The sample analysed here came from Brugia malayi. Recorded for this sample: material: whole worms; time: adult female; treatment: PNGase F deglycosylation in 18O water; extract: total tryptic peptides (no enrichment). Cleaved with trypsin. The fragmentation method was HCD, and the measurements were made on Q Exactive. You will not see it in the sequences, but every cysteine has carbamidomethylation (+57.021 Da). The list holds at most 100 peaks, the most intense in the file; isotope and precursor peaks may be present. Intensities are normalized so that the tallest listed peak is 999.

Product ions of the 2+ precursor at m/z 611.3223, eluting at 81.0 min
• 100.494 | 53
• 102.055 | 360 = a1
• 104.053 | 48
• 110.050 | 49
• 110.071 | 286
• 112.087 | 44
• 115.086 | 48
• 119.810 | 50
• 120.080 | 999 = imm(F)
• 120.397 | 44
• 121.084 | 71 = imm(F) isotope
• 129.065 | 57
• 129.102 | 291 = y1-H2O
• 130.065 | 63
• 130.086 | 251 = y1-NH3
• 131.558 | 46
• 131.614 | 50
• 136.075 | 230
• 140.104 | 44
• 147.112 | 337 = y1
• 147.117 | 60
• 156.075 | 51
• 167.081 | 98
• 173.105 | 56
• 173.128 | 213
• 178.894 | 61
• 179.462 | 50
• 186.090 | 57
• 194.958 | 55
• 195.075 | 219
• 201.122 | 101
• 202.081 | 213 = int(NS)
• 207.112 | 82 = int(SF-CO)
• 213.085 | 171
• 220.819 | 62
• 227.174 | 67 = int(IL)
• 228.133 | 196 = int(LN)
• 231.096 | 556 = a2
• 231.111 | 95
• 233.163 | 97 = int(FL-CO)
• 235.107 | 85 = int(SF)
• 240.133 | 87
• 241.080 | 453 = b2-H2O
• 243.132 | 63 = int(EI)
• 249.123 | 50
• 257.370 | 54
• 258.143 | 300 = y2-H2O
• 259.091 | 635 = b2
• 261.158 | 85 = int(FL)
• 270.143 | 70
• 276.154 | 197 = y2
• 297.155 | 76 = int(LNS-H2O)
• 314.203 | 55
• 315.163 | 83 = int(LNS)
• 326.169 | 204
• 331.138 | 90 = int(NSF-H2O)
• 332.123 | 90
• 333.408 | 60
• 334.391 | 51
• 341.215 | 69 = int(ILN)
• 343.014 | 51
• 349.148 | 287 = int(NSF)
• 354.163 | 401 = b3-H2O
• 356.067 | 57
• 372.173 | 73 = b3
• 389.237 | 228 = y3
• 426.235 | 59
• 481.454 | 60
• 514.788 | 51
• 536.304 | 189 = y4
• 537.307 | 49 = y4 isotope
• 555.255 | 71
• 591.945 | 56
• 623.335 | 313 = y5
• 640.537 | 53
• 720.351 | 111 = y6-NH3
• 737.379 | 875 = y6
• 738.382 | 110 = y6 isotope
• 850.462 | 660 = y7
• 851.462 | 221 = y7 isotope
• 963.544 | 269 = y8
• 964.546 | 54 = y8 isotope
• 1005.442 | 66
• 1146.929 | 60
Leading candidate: EEILNSFLEK, almost certain, 99%
Chemical formula: C55H88N12O19 | Monoisotopic mass: 1220.6289 Da | Precursor mass error: +1.0 ppm | Backbone bonds with an ion: 8 of 9 | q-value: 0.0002